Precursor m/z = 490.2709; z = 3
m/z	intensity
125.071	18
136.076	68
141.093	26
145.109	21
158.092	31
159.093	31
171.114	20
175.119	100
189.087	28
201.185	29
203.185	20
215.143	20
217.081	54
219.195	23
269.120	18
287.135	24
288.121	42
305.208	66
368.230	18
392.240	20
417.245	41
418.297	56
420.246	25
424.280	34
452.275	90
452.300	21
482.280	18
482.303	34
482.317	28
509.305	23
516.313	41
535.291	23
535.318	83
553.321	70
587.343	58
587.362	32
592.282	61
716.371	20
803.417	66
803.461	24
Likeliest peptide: [iTRAQ8plex]-FTISEAVLER
Probability: 99%
Mods: an iTRAQ 8-plex tag on the N-terminus; Chemical formula: C59[13C]7H109N16[15N]O20; Mass error: -22.5 ppm; Taxon: Felis catus; Neutral mass: 1467.791 Da
Marked peaks: 158.092 is y1-NH3+; 175.119 is y1+; 217.081 is internal-SE; 287.135 is y2-NH3+; 305.208 is tag ion; 417.245 is y3+; 424.280 is a1+; 452.275 is b1+; 516.313 is y4+; 535.318 is b2-H2O+; 553.321 is b2+; 587.343 is y5+; 803.417 is y7+

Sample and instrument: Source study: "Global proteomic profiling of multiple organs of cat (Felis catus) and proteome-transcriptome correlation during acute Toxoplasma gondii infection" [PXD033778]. Organism of origin: Felis catus. Conditions of this sample: time: 7 days post-infection. Proteolysis was carried out with trypsin. Instrument for these spectra: TripleTOF 5600.